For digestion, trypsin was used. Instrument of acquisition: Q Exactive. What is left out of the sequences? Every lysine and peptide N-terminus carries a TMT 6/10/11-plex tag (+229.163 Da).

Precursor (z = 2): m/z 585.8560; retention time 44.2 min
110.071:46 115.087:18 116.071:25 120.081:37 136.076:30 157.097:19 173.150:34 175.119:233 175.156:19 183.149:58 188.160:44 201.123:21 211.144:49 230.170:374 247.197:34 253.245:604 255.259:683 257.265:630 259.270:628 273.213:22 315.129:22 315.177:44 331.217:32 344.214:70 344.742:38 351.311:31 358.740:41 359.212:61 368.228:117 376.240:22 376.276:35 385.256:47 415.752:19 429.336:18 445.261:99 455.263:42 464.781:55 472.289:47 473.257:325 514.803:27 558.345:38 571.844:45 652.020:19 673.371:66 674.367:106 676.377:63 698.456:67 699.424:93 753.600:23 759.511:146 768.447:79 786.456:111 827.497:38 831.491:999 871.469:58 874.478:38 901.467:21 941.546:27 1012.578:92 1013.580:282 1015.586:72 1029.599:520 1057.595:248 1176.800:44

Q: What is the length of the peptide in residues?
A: Length: 8 residues.

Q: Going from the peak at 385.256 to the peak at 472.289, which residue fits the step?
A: A residue mass of 87.032, that of serine (S), matches the observed gap of 87.033.

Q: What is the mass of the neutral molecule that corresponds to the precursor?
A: The expression (m/z − 1.00728) × 2 evaluates to 1169.697 Da.

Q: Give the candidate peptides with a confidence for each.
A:
- NEIISPIR (0.99)

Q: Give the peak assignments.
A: 175.12: y(1)+, 385.26: y(3)+, 472.29: y(4)+, 698.46: y(6)+, 827.50: y(7)+, 344.21: b(1)+, 473.26: b(2)+, 699.42: b(4)+, 786.46: b(5)+, 368.23: y(3)-NH3+, 455.26: y(4)-NH3+, 768.45: b(5)-H2O+, 445.26: a(2)+, 558.35: a(3)+, 230.17: tag ion

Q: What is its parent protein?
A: Dirigent protein (KIW84_032295, A0A9D4XSX2, Pisum sativum), residues 143 to 150.